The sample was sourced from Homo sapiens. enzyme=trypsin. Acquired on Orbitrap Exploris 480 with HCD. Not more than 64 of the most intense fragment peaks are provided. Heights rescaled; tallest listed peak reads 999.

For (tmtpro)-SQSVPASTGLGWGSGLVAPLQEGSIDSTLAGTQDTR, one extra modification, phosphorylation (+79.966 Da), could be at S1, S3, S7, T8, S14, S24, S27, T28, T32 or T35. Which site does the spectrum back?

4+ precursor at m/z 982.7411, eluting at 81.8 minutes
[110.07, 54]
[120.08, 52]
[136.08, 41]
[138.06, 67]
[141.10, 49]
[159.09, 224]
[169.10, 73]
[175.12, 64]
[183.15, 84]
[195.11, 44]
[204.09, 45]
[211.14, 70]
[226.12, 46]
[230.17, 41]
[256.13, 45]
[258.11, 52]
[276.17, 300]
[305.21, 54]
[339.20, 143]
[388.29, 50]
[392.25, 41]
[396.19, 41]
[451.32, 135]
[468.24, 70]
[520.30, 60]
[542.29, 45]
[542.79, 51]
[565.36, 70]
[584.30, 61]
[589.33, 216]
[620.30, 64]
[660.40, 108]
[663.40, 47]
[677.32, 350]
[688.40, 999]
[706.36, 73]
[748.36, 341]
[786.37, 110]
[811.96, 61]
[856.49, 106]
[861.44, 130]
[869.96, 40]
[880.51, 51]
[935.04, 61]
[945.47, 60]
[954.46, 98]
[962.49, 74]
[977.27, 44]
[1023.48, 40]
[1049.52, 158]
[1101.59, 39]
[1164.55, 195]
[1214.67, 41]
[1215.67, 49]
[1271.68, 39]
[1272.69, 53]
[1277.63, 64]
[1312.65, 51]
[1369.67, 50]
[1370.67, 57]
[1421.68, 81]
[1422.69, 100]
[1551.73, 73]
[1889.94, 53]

Putting the modification on S3 matches b1+ at 392.25 and b2+ at 520.30; putting it on S1 does not. What is seen for b4+ at 786.37 and b6+ at 954.46 fits S3 and does not fit S7. Ion evidence (b4+ at 786.37 and b6+ at 954.46) fits S3, not T8. The site is S3: (tmtpro)-SQS(ph)VPASTGLGWGSGLVAPLQEGSIDSTLAGTQDTR.

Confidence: 0.99
Assigned peaks: int PA-CO (141.10), immonium W (159.09), int PA (169.10), y1+ (175.12), int PL-CO (183.15), int PL (211.14), int PAS (256.13), int QE (258.11), y2+ (276.17), tag ion (305.21), int PLQ (339.20), b1+ (392.25), int PLQE (468.24), b2+ (520.30), b3-H3PO4+ (589.33), y5+ (620.30), y6+ (677.32), b4-H3PO4+ (688.40), y7+ (748.36), b4+ (786.37), b6-H3PO4+ (856.49), y8+ (861.44), y9-NH3+ (945.47), b6+ (954.46), y9+ (962.49), b7-H2O+ (1023.48), y10+ (1049.52), b9-H3PO4+ (1101.59), y11+ (1164.55), b10-H3PO4+ (1214.67), b10-H3PO4+ M+1 (1215.67), b11-H3PO4+ (1271.68), b11-H3PO4+ M+1 (1272.69), y12+ (1277.63), b10+ (1312.65), b11+ (1369.67), b11+ M+1 (1370.67), y14+ (1421.68), y14+ M+1 (1422.69)